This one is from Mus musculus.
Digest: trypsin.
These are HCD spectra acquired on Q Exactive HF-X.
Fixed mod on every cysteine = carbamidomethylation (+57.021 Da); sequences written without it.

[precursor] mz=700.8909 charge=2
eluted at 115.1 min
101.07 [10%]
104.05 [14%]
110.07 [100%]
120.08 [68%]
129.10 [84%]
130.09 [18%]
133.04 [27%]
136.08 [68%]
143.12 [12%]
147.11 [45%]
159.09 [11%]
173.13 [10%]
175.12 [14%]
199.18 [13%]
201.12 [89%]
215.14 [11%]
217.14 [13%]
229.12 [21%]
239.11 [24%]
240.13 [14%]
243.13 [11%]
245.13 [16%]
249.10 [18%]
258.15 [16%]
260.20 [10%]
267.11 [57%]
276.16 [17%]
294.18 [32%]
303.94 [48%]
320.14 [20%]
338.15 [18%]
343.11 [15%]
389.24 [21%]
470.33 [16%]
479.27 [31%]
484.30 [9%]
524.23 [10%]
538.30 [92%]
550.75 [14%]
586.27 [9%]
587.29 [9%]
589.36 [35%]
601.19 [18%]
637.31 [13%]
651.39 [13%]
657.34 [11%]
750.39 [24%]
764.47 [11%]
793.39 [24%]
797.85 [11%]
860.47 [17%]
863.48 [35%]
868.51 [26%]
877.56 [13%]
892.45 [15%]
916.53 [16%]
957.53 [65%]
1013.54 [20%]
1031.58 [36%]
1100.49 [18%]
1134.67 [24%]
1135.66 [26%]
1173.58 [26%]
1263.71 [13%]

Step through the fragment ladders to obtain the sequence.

The 2+ precursor at m/z 700.8909 corresponds to a neutral mass of 1399.767 Da.

We read the y series from the C-terminus, starting from water plus a proton (19.018):
y1 147.11: +128.09 = K
y2 294.18: +147.07 = F
y4 538.30: +244.12 = a mass that would fit F + P, or L/I + M
y5 651.39: +113.09 = L/I
y6 764.47: +113.08 = L/I
y7 877.56: +113.09 = L/I
y9 1134.67: +257.11 = a mass that would fit A + W, or E + Q
y10 1263.71: +129.04 = E
Remainder from the last y ion to MH+: 137.06 = H

The b series goes from the N-terminus, and its starting value is a proton (1.007):
b2 267.11: +266.10 = a mass that would fit E + H
b3 338.15: +71.04 = A
b4 524.23: +186.08 = W
b5 637.31: +113.08 = L/I
b6 750.39: +113.08 = L/I
b7 863.48: +113.09 = L/I

Together the steps give HEAWLLL[244.12]FK, with each open stretch written as its mass. L = Leu or Ile.

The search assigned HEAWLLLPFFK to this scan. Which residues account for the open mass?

PF accounts for the 244.12 gap (calc. 244.121).
Its calculated mass is 1399.765 Da, and the precursor gives 1399.767.

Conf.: 99%
What each peak is:
| m/z | ion |
|---|---|
| 110.07 | imm. H |
| 538.30 | y_4 |
| 129.10 | y_1-H2O |
| 120.08 | imm. F |
| 267.11 | b_2 |
| 147.11 | y_1 |
| 863.48 | b_7 |
| 294.18 | y_2 |
| 1134.67 | y_9 |
| 239.11 | a_2 |
| 750.39 | b_6 |
| 320.14 | b_3-H2O |
| 130.09 | y_1-NH3 |
| 249.10 | b_2-H2O |
| 338.15 | b_3 |
| 1263.71 | y_10 |
| 637.31 | b_5 |
| 651.39 | y_5 |
| 877.56 | y_7 |
| 764.47 | y_6 |
| 159.09 | imm. W |
| 524.23 | b_4 |
Probable co-eluting peptide: VKLDDLLAYLPSSDTPLLK/3 at m/z 701.07, with y_2 260.20, y_4 470.33, y_8 860.47, y_9 957.53, b_9 1031.58